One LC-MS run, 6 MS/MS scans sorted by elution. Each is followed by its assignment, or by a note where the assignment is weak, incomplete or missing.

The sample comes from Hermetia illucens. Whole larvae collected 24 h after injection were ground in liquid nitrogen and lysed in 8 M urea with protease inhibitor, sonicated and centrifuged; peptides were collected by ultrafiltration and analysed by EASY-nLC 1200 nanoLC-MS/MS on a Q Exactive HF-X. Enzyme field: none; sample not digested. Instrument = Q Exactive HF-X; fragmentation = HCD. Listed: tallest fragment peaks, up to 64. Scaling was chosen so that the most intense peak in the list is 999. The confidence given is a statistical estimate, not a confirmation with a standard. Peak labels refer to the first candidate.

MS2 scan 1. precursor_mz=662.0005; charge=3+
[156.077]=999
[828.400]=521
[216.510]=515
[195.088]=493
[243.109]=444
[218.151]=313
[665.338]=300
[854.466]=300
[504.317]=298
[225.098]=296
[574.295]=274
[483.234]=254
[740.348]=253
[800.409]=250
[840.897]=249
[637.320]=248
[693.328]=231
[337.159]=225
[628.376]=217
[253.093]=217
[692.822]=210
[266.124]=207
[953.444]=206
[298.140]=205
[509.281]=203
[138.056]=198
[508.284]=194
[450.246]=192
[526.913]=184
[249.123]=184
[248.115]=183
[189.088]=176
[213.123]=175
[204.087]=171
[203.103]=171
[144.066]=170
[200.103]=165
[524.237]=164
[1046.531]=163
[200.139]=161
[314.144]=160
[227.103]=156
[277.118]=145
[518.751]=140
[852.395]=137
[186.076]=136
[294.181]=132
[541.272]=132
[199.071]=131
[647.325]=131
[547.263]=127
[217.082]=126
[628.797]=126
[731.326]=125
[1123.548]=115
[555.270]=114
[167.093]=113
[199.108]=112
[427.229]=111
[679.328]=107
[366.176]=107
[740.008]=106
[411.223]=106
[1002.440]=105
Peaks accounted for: a2 (189.088) | b2-H2O (199.071) | y2-H2O (200.139) | b2 (217.082) | y2 (218.151) | y6 (628.376) | b7 (731.326) | y8 (854.466) | b10 (1002.440)
Candidates, best first:
1) DTEDAKAAEAKPEPAEIKA	90%
Chemical formula: C84H138N22O33
Explained intensity: 12%
Taxon: Hermetia illucens
Neutral mass: 1982.980 Da

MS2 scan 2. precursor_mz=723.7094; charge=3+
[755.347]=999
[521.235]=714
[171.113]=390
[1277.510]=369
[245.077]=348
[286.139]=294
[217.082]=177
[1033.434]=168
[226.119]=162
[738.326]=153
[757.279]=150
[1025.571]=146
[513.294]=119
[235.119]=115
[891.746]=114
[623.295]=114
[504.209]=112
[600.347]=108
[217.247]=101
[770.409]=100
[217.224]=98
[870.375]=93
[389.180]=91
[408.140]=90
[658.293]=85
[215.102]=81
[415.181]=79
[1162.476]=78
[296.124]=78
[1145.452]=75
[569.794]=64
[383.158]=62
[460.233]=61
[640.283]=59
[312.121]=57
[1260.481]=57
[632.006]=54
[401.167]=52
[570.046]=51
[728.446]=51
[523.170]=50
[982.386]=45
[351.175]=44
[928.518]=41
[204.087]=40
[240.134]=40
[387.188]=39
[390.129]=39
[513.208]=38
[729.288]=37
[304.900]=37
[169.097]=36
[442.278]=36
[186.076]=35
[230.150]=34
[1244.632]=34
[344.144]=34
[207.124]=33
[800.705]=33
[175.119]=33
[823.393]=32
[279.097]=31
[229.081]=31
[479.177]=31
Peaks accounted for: y1 (175.119) | b2 (229.081) | b3-H2O (312.121) | b4-H2O (383.158) | b4 (401.167) | y4 (442.278) | y10²⁺ (513.294) | y6 (600.347) | y7 (728.446) | y16²⁺ (770.409) | y9 (928.518) | y10 (1025.571)
Candidates, best first:
1) [+42.0106]-ADTATKPSTSAAPAEKSAPGLR	90%
Chemical formula: C91H153N27O34
Explained intensity: 12%
Taxon: Hermetia illucens
Neutral mass: 2168.106 Da

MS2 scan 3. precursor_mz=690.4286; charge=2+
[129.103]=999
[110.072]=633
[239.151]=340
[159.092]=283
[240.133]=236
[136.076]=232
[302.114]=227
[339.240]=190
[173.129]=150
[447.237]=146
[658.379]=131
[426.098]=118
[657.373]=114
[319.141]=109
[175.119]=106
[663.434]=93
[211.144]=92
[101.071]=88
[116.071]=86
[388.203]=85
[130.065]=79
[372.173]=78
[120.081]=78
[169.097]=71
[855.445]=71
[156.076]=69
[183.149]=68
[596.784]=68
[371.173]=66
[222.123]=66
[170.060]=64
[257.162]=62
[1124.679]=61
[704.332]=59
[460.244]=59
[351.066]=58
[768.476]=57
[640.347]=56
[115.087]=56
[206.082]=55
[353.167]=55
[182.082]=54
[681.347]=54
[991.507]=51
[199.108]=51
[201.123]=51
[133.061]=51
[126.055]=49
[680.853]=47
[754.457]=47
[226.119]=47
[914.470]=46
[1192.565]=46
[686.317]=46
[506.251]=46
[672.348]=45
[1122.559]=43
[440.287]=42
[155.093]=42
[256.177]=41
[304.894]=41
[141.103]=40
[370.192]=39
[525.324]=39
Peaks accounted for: y1 (175.119) | b2-NH3 (239.151) | b2 (256.177) | y2-NH3 (257.162) | b8 (754.457) | y8 (768.476) | y12 (1124.679)
Candidates, best first:
1) VRTAAIAAPIAAVR	90%
Chemical formula: C61H110N20O16
Explained intensity: 10%
Taxon: Hermetia illucens
Neutral mass: 1378.843 Da

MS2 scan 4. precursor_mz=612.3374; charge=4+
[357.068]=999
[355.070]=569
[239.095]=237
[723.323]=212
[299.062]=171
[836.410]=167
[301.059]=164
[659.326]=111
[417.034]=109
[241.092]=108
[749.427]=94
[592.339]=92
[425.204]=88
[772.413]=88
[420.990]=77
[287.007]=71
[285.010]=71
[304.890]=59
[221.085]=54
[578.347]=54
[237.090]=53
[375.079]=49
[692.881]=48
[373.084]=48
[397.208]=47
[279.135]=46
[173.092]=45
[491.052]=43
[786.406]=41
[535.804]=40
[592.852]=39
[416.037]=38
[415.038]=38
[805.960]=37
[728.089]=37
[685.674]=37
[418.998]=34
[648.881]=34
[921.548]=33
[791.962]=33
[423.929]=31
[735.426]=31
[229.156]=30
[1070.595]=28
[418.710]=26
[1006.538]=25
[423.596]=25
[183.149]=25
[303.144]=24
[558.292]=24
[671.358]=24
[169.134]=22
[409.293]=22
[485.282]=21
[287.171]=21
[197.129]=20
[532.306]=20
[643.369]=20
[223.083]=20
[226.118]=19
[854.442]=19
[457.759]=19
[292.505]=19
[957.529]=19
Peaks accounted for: a2 (173.092) | y2 (237.090) | y7²⁺ (418.710) | b8²⁺ (457.759) | b10²⁺ (535.804) | b11²⁺ (592.339) | b12²⁺ (648.881) | y6-CH4SO (659.326) | y6 (723.323) | b15²⁺ (749.427) | y7-CH4SO (772.413) | b7 (786.406) | b16²⁺ (805.960) | y7 (836.410) | b10 (1070.595)
Candidates, best first:
1) [+42.0106]-ASKARTEKVGIIGSGLIGRSWAM[+15.9949]	90%
Chemical formula: C106H180N32O32S
Explained intensity: 22%
Taxon: Hermetia illucens
Neutral mass: 2445.320 Da

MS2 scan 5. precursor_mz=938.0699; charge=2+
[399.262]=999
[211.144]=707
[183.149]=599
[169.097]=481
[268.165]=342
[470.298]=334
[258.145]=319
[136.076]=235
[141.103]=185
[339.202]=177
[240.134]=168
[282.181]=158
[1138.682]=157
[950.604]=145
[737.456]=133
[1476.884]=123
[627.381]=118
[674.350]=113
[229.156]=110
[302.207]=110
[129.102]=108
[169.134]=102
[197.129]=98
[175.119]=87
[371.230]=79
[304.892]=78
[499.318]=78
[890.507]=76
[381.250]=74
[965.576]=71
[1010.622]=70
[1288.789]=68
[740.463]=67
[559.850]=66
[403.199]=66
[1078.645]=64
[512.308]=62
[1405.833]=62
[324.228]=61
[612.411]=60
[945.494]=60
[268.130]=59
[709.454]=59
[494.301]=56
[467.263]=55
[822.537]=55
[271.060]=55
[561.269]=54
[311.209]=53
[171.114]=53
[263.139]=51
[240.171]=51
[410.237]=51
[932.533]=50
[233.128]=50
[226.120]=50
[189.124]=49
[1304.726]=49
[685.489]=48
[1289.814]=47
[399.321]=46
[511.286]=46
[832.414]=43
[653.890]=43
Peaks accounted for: y2-H2O (171.114) | y2 (189.124) | int(GAP) (226.120) | int(APA) (240.134) | a3 (258.145) | b3-H2O (268.130) | int(PAV) (268.165) | int(APL) (282.181) | y3 (302.207) | int(PII) (324.228) | int(IGAP) (339.202) | int(SGLI) (371.230) | y4-H2O (381.250) | y4 (399.262) | y5 (470.298) | b5-H2O (494.301) | b5 (512.308) | b14²⁺ (653.890) | y8 (737.456) | b10 (1010.622) | b12 (1138.682) | b15 (1405.833) | b16 (1476.884)
Candidates, best first:
1) STPIIKSGLIGAPAVAPLGL	45%
2) STPIIKSGIIGAPAVAPLGL	45%
Mass alone cannot separate the I and L versions.
Neutral mass: 1874.125 Da

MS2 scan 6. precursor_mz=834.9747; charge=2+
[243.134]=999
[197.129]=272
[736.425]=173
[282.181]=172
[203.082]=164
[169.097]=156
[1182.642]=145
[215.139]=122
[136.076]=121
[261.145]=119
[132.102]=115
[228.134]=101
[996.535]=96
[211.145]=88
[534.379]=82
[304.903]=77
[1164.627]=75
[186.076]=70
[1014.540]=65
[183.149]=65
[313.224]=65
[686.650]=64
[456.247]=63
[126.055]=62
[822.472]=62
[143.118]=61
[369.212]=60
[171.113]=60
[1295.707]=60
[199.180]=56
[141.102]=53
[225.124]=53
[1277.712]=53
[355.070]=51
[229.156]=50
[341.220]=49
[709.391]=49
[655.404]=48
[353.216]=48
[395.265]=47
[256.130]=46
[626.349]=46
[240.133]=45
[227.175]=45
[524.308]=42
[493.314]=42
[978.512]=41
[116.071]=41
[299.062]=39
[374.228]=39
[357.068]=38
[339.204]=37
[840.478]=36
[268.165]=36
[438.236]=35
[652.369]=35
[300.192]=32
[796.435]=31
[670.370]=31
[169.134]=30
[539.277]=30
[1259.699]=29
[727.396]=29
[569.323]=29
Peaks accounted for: y1 (132.102) | int(PA-CO) (141.102) | a2 (143.118) | int(PA) (169.097) | b2 (171.113) | int(TL-H2O) (197.129) | int(LI-CO) (199.180) | int(TL) (215.139) | int(LI) (227.175) | b3 (228.134) | y2-H2O (243.134) | int(SPA) (256.130) | y2 (261.145) | int(PAL) (282.181) | a4 (313.224) | b4 (341.220) | int(SPAL) (369.212) | y3 (374.228) | int(PALI) (395.265) | b6-H2O (493.314) | int(PALIE) (524.308) | b7 (626.349) | y6 (655.404) | b8-H2O (709.391) | b8 (727.396) | b9-H2O (822.472) | b9 (840.478) | b11-H2O (996.535) | b11 (1014.540) | b13-H2O (1164.627) | b13 (1182.642) | b14-H2O (1277.712) | b14 (1295.707)
Candidates, best first:
1) GLGLGLDTLSSPALIEL	99%
Chemical formula: C75H129N17O25
Explained intensity: 66%
Taxon: Hermetia illucens
Neutral mass: 1667.935 Da